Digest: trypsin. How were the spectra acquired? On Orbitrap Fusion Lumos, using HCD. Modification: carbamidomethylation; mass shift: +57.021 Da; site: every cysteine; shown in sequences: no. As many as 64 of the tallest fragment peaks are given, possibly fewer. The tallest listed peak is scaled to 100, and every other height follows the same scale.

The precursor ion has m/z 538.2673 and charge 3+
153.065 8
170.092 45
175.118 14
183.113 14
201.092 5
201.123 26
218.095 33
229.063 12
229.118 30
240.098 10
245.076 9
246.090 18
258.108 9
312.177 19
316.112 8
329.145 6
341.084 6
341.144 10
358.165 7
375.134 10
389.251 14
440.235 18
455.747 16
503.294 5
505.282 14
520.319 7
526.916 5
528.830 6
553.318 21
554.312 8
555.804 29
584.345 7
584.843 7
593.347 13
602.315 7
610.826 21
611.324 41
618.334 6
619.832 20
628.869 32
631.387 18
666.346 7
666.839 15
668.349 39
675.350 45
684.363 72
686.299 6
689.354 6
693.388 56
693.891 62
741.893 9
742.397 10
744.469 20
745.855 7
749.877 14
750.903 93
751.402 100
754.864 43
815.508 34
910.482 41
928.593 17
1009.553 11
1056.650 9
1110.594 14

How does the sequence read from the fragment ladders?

The uncharged mass of the precursor at m/z 538.2673 (3+) is 1611.780 Da.

y-ion series, C-terminus onward, starting at 19.018 (water plus a proton):
y1 175.118: +156.100 = R
y2 312.177: +137.059 = H
y3 440.235: +128.058 = Q
y4 553.318: +113.083 = L/I
y5 668.349: +115.031 = D
y(n) 910.482: +242.133 = a mass that would fit E + L/I, or K + N
y(n) 1009.553: +99.071 = V
y(n) 1110.594: +101.041 = T
Remainder from the last y ion to MH+: 502.19 = an unassigned stretch

Beginning at a proton (1.007), read the b ions from the N-terminus:
b2 246.090: +245.083 = a mass that would fit M + N
b3 375.134: +129.044 = E

b 375.134 plus y 1110.594 differs from the neutral mass plus two protons by 128.07 = Q

The steps fix [gap 245.083]EQTV[gap 242.133]DLQHR, where a mass stands for residues that they leave open. I and L are not distinguished.

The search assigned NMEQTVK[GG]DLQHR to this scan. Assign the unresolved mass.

245.083: NM, 245.083 by calculation
242.133: K[GG], 242.138 by calculation
The peptide's calculated mass is 1611.779 Da.

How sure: very strong, 99%
Ion assignments: 175.118 -> y1; 218.095 -> a2; 229.063 -> b2-NH3; 246.090 -> b2; 312.177 -> y2; 375.134 -> b3; 440.235 -> y3; 455.747 -> y6++; 505.282 -> y7++; 553.318 -> y4; 555.804 -> y8++; 610.826 -> y9-H2O++; 611.324 -> y9-NH3++; 619.832 -> y9++; 668.349 -> y5; 675.350 -> y10-H2O++; 684.363 -> y10++; 749.877 -> y11++; 910.482 -> y6; 1009.553 -> y7; 1110.594 -> y8